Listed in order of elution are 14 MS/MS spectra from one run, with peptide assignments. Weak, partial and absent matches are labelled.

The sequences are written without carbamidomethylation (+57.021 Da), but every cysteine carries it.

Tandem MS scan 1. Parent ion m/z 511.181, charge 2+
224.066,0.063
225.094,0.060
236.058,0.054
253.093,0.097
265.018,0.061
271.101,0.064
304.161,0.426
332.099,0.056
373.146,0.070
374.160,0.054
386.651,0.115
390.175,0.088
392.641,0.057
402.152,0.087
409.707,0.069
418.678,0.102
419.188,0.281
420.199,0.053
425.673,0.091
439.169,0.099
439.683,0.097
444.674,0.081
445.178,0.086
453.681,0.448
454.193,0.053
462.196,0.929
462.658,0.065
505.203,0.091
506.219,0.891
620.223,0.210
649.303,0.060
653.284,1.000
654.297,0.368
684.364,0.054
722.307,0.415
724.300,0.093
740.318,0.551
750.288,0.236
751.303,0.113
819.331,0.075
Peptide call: S[+79.9663]NSFSDER (confidence 0.95)
Ions assigned:
304.161  y2
419.188  y3
506.219  y4
653.284  y5
740.318  y6
722.307  y6-H2O
418.678  y7-H2O 2+
265.018  b2-NH3
271.101  b3-H3PO4
505.203  b5-H3PO4
620.223  b6-H3PO4
462.196  precursor-H3PO4 2+

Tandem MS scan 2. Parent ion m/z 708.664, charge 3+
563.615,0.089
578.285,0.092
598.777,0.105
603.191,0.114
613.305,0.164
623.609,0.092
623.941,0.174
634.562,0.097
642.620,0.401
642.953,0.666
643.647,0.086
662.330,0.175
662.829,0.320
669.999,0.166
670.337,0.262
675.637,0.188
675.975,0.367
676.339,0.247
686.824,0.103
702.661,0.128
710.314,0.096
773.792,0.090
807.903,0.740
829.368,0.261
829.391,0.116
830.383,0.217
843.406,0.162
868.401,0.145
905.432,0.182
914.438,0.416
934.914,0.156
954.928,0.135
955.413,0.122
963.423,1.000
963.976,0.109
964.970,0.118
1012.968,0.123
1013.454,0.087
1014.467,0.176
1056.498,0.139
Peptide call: VVGSS[+79.9663]PGHPAVQVESHSGGQK (confidence 0.90); alternatively VVGS[+79.9663]SPGHPAVQVESHSGGQK (confidence 0.10)
The fragments leave the site open.
Ions assigned under the best match:
613.305  y6
829.391  y8
1056.498  y10
578.285  y11 2+
662.330  y13 2+
807.903  y16 2+
934.914  y18 2+
963.423  y19 2+
642.620  y19 3+
1012.968  y20 2+
598.777  b12 2+
868.401  b17 2+
914.438  y19-H3PO4 2+
954.928  y19-NH3 2+
963.976  y20-H3PO4 2+
702.661  precursor-H2O 3+
642.953  y19 3+ 13C

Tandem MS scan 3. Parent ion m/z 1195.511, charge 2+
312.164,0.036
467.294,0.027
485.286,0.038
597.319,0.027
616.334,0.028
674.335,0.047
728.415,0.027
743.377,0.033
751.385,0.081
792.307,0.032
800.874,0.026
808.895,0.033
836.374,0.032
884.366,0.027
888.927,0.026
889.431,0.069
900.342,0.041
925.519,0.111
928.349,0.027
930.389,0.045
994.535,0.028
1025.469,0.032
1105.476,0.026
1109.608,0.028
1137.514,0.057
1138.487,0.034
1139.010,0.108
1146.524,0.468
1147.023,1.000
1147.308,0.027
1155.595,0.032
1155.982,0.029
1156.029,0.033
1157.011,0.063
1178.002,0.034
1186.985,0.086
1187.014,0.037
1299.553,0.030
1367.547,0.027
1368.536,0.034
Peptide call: LEASDCDHQQNS[+79.9663]PTLERPGR (confidence 0.90)
Ions assigned:
485.286  y4
925.519  y8
928.349  b8
312.164  y3-NH3
597.319  y5-NH3
994.535  y9-H3PO4
751.385  y13-H3PO4 2+
808.895  y14-H3PO4 2+
888.927  y15-H3PO4 2+
1025.469  y18-H3PO4 2+
1367.547  b12-H3PO4
1146.524  precursor-H3PO4 2+
1187.014  precursor-NH3 2+
1147.023  precursor-H3PO4 2+ 13C

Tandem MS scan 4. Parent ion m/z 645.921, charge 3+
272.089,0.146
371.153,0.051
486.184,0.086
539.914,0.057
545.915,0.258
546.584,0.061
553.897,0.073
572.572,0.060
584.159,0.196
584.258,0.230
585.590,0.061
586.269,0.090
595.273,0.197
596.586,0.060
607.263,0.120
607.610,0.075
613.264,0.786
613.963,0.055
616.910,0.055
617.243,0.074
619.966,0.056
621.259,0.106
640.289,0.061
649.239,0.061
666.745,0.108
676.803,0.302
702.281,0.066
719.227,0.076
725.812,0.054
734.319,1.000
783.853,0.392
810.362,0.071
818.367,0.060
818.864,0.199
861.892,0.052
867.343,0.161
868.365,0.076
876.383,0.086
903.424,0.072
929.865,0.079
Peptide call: SDS[+79.9663]VDYGQTHYYHQR (confidence 0.80); alternatively S[+79.9663]DSVDYGQTHYYHQR (confidence 0.05)
The fragments leave the site open.
Ions assigned under the best match:
903.424  y6
595.273  y9 2+
676.803  y10 2+
734.319  y11 2+
783.853  y12 2+
867.343  y13 2+
616.910  y14 3+
584.159  b5
586.269  y4-NH3
725.812  y11-NH3 2+
818.367  y13-H3PO4 2+
272.089  b3-H3PO4
371.153  b4-H3PO4
486.184  b5-H3PO4
649.239  b6-H3PO4
613.264  precursor-H3PO4 3+
617.243  y14 3+ 13C

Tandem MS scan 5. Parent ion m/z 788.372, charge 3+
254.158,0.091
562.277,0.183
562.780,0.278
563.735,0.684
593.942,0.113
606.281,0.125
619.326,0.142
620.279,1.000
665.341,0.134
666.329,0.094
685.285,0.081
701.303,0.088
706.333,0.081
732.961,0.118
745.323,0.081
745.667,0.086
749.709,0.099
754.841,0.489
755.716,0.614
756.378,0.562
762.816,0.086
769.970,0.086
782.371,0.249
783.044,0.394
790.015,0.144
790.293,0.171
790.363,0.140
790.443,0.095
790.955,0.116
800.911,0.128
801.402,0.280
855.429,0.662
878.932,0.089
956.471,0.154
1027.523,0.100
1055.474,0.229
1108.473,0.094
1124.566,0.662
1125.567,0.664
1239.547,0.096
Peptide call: RPASPSS[+79.9663]PEHLPATPAESPAQR (confidence 0.55); alternatively RPASPS[+79.9663]SPEHLPATPAESPAQR (confidence 0.15); alternatively RPAS[+79.9663]PSSPEHLPATPAESPAQR (confidence 0.15)
The fragments leave the site open.
Ions assigned under the best match:
855.429  y8
956.471  y9
1027.523  y10
1124.566  y11
562.780  y11 2+
619.326  y12 2+
800.911  y15 2+
1055.474  y20 2+
254.158  b2
563.735  b10 2+
1239.547  b11
620.279  b11 2+
754.841  b14 2+
878.932  y17-H3PO4 2+
665.341  b7-H3PO4
1108.473  b10-H2O
755.716  precursor-H3PO4 3+
782.371  precursor-H2O 3+
1125.567  y11 13C

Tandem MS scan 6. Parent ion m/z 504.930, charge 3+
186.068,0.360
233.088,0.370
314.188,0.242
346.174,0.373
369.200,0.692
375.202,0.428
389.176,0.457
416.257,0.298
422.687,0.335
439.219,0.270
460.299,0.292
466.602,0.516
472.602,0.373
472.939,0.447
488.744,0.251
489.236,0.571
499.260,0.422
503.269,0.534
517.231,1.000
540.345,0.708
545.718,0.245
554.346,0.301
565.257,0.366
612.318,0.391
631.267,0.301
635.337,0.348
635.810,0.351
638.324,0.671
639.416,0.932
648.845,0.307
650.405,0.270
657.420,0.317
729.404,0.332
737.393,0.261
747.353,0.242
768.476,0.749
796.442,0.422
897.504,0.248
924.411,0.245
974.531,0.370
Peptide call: KYNLQEVVKS[+79.9663]PK (confidence 0.90)
Ions assigned:
638.324  y5
737.393  y6
369.200  y6 2+
974.531  b8
540.345  y5-H3PO4
639.416  y6-H3PO4
768.476  y7-H3PO4
488.744  y8-H2O 2+
489.236  y8-NH3 2+
389.176  b3-NH3
499.260  precursor-NH3 3+

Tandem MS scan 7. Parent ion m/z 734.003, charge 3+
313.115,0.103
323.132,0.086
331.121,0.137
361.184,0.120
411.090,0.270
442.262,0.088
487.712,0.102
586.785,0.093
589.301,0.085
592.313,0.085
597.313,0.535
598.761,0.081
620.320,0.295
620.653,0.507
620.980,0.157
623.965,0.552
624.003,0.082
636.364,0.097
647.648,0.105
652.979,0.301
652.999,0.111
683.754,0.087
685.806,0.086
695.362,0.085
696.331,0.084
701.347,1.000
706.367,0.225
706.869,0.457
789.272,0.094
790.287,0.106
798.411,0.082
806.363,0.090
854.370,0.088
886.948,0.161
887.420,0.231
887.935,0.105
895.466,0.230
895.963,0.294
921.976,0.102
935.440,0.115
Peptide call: DQS[+79.9663]PPPSPPPSYHPPPPPTK (confidence 0.80); alternatively DQSPPPS[+79.9663]PPPSYHPPPPPTK (confidence 0.10)
The fragments leave the site open.
Ions assigned under the best match:
442.262  y4
636.364  y6
706.367  y13 2+
798.411  y15 2+
895.466  y17 2+
597.313  y17 3+
652.979  y18 3+
411.090  b3
789.272  b7
886.948  y17-NH3 2+
313.115  b3-H3PO4
701.347  precursor-H3PO4 3+
895.963  y17 2+ 13C

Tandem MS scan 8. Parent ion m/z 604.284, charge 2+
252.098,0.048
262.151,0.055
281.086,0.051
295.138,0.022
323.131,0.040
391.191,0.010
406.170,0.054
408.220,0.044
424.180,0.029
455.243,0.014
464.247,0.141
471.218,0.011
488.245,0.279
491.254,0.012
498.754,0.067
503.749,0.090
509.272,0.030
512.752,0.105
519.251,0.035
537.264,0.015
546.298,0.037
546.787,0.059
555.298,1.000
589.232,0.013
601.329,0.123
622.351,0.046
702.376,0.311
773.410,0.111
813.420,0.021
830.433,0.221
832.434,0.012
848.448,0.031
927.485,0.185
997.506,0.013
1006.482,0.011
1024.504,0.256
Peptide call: IS[+79.9663]PGATLPESR (confidence 0.99)
Ions assigned:
262.151  y2
391.191  y3
488.245  y4
601.329  y5
702.376  y6
773.410  y7
830.433  y8
927.485  y9
464.247  y9 2+
281.086  b2
471.218  y4-NH3
455.243  y9-H2O 2+
498.754  y10-H3PO4 2+
408.220  b5-H3PO4
509.272  b6-H3PO4
589.232  b6-H2O
622.351  b7-H3PO4
848.448  b9-H3PO4
555.298  precursor-H3PO4 2+

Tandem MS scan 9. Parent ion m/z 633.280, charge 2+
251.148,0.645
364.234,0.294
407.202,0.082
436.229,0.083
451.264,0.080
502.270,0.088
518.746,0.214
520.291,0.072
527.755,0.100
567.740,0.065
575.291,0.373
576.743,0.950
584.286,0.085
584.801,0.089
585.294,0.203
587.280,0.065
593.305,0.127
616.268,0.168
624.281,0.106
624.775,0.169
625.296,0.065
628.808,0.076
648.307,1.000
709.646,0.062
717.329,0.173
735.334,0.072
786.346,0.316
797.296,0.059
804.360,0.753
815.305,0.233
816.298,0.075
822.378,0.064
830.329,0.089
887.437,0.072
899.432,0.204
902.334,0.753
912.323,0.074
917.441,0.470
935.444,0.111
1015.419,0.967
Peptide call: LHLSS[+79.9663]PDNFR (confidence 0.99)
Ions assigned:
436.229  y3
648.307  y5
815.305  y6
902.334  y7
1015.419  y8
576.743  y9 2+
251.148  b2
364.234  b3
451.264  b4
717.329  y6-H3PO4
797.296  y6-H2O
804.360  y7-H3PO4
917.441  y8-H3PO4
527.755  y9-H3PO4 2+
567.740  y9-H2O 2+
520.291  b5-H3PO4
624.281  precursor-H2O 2+
624.775  precursor-NH3 2+

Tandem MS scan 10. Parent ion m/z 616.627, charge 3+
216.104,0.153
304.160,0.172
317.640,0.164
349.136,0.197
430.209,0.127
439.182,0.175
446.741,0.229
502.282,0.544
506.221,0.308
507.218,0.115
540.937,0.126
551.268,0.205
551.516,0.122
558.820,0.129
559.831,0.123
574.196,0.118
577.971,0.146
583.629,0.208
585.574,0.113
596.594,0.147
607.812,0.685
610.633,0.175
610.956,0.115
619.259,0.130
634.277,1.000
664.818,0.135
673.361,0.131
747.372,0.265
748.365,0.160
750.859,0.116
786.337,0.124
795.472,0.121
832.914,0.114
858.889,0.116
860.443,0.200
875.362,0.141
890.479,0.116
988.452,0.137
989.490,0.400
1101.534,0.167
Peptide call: LKS[+79.9663]LHEAELLQSDER (confidence 0.90)
Ions assigned:
304.160  y2
506.221  y4
634.277  y5
317.640  y5 2+
747.372  y6
860.443  y7
989.490  y8
430.209  b7 2+
988.452  b8
1101.534  b9
551.268  b9 2+
607.812  b10 2+
858.889  y14-H2O 2+
890.479  b8-H3PO4
502.282  b9-H3PO4 2+
558.820  b10-H3PO4 2+
610.633  precursor-H2O 3+
610.956  precursor-NH3 3+

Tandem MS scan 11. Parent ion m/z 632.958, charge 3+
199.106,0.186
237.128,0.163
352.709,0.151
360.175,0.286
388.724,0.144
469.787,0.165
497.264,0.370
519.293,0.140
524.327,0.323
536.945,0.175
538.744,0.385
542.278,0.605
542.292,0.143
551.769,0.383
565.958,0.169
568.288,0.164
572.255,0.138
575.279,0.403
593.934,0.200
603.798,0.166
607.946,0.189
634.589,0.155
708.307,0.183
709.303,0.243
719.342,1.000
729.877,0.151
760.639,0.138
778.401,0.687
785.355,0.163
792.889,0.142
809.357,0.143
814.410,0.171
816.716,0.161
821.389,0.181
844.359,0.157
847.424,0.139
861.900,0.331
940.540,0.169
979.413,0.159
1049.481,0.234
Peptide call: SSS[+79.9663]PIRLPEMSGGQTNR (confidence 0.90)
Ions assigned:
719.342  y7
360.175  y7 2+
538.744  y10 2+
729.877  y13 2+
778.401  y14 2+
861.900  y15 2+
708.307  b6
821.389  b7

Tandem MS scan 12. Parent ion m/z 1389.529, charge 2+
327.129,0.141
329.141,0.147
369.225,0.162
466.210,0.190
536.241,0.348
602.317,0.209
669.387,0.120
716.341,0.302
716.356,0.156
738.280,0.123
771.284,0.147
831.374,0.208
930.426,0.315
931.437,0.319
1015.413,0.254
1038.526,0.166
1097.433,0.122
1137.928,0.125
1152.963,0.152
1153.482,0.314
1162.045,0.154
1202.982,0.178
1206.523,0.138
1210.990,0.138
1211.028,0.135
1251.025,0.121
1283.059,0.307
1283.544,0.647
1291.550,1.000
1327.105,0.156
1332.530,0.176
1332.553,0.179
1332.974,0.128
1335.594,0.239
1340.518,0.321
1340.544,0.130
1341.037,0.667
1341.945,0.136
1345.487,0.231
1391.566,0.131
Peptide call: HIVNHDDVFEESEELS[+79.9663]S[+79.9663]DEEMK (confidence 0.40); alternatively HIVNHDDVFEES[+79.9663]EELSS[+79.9663]DEEMK (confidence 0.25); alternatively HIVNHDDVFEES[+79.9663]EELS[+79.9663]SDEEMK (confidence 0.20)
The fragments leave the site open.
Ions assigned under the best match:
536.241  y4
716.341  b6
831.374  b7
930.426  b8
1335.594  b11
1345.487  y11-H3PO4
1015.413  b17-H3PO4 2+
1340.544  precursor-H3PO4 2+
931.437  b8 13C

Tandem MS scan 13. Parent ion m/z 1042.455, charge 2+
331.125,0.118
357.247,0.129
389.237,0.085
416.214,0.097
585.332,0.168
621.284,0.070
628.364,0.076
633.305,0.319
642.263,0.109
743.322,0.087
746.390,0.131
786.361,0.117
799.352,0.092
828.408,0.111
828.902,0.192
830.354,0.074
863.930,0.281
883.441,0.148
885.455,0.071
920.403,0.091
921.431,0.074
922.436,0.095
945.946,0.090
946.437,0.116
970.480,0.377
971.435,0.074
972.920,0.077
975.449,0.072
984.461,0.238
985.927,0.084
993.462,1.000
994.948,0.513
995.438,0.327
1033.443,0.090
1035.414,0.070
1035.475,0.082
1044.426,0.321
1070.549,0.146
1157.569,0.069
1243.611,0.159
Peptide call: GSDALSET[+79.9663]SSVSHIEDLEK (confidence 0.50); alternatively GSDALS[+79.9663]ETSSVSHIEDLEK (confidence 0.40)
The fragments leave the site open.
Ions assigned under the best match:
389.237  y3
633.305  y5
746.390  y6
883.441  y7
970.480  y8
1243.611  y11
331.125  b4
828.408  y15-H3PO4 2+
863.930  y16-H3PO4 2+
921.431  y17-H3PO4 2+
642.263  b7-H2O
743.322  b8-H3PO4
830.354  b9-H3PO4
799.352  b16-H3PO4 2+
920.403  b18-H3PO4 2+
993.462  precursor-H3PO4 2+
1033.443  precursor-H2O 2+

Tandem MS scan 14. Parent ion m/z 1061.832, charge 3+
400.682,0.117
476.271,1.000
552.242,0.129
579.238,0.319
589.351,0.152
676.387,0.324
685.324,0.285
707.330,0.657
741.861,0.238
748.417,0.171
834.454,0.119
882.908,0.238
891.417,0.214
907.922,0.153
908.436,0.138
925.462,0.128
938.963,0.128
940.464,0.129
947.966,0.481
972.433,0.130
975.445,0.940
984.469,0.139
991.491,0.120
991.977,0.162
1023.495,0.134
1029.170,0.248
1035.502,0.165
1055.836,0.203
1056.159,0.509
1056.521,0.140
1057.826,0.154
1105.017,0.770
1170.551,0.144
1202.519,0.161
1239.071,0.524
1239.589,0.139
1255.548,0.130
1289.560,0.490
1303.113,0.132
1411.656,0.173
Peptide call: TGQEYKPGNPPAEIGQNISSNS[+79.9663]SASILESK (confidence 0.75); alternatively TGQEYKPGNPPAEIGQNISS[+79.9663]NSSASILESK (confidence 0.10); alternatively none of these (confidence 0.15)
The fragments leave the site open.
Ions assigned under the best match:
476.271  y4
589.351  y5
676.387  y6
834.454  y8
1202.519  y11
1289.560  y12
907.922  y17 2+
972.433  y18 2+
1105.017  y21 2+
1239.071  y24 2+
1303.113  y25 2+
579.238  b5
707.330  b6
975.445  b9
685.324  b13 2+
741.861  b14 2+
891.417  b17 2+
947.966  b18 2+
991.491  b19 2+
882.908  b17-NH3 2+
938.963  b18-H2O 2+
1029.170  precursor-H3PO4 3+
1055.836  precursor-H2O 3+
1056.159  precursor-NH3 3+

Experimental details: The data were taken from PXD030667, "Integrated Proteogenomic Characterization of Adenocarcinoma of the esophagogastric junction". Sample species: Homo sapiens. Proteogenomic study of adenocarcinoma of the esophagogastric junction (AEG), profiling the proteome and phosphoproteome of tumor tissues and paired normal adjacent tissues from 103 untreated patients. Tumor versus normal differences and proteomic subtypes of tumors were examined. Tissue ground in liquid nitrogen, Triton X-100 lysis, TCA precipitation, trypsin digestion; IMAC phosphopeptide enrichment for phosphoproteome; nanoElute nanoLC on 25 cm C18 column, timsTOF Pro in PASEF mode. Protease for the digest: trypsin.